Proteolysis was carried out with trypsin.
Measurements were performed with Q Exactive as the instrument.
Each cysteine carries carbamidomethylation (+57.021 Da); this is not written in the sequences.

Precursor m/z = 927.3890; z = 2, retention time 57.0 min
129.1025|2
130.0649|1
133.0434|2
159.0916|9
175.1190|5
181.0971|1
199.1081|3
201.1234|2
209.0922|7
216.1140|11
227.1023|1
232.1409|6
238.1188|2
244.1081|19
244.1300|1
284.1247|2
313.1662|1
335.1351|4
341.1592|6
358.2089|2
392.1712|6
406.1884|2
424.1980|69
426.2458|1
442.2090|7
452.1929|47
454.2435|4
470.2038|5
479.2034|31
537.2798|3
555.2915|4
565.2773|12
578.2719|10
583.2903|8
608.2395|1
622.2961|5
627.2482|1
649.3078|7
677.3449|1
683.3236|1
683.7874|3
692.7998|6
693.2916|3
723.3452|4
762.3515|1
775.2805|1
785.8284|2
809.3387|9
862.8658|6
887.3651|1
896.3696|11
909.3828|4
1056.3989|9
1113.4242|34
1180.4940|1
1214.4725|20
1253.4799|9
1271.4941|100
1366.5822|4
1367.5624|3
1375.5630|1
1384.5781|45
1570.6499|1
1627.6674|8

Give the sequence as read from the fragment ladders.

Precursor at m/z 927.3890 and 2+, hence neutral mass 1852.763 Da.

y series, reading in from the C-terminus, initial value water plus a proton (19.018):
y1 175.1190: +156.1012 = R
y2 232.1409: +57.0219 = G
y3 392.1712: +160.0303 = C(+57.02)
y4 479.2034: +87.0322 = S
y5 578.2719: +99.0685 = V
y6 649.3078: +71.0359 = A
y7 809.3387: +160.0309 = C(+57.02)
y8 896.3696: +87.0309 = S
y9 1056.3989: +160.0293 = C(+57.02)
y10 1113.4242: +57.0253 = G
y11 1214.4725: +101.0483 = T
y12 1271.4941: +57.0216 = G
y13 1384.5781: +113.0840 = L/I
y14 1570.6499: +186.0718 = W
y15 1627.6674: +57.0175 = G
Last y -> MH+ (whole peptide): 226.10 = possibly E + P (order not shown)

b series | from N-terminus | start H+ (1.007):
b2 227.1023: +226.0950 = possibly E + P (order not shown)
b3 284.1247: +57.0224 = G
b4 470.2038: +186.0791 = W
b5 583.2903: +113.0865 = L/I
b 1375.5630: +792.2727 = an open gap

That gives [gap 226.0950]GWLGTGCSCAVSCGR; these steps do not settle the rest. I and L are not distinguished.

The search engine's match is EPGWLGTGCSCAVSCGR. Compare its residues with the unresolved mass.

226.0950 = EP (calculated 226.095)
Peptide mass: 1852.765 Da (calculated).

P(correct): 0.99
Fragment annotation:
175.1190 y_1 +R
232.1409 y_2 +G
392.1712 y_3 +C
479.2034 y_4 +S
578.2719 y_5 +V
649.3078 y_6 +A
809.3387 y_7 +C
896.3696 y_8 +S
1056.3989 y_9 +C
1113.4242 y_10 +G
1214.4725 y_11 +T
1271.4941 y_12 +G
1384.5781 y_13 +L
692.7998 y_13²⁺
1570.6499 y_14 +W
785.8284 y_14²⁺
1627.6674 y_15 +G
862.8658 y_16²⁺ +P
227.1023 b_2 +EP
284.1247 b_3 +G
470.2038 b_4 +W
583.2903 b_5 +L
1375.5630 b_13
1253.4799 y_12-H2O
627.2482 y_12-H2O²⁺
1367.5624 y_13-NH3
683.7874 y_13-H2O²⁺
209.0922 b_2-H2O
452.1929 b_4-H2O
565.2773 b_5-H2O
622.2961 b_6-H2O
723.3452 b_7-H2O
199.1081 a_2
442.2090 a_4
555.2915 a_5
216.1140 int(GW-CO)
244.1081 int(GW)
341.1592 int(PGW)
454.2435 int(PGWL)
133.0434 immonium C(cam)
159.0916 immonium W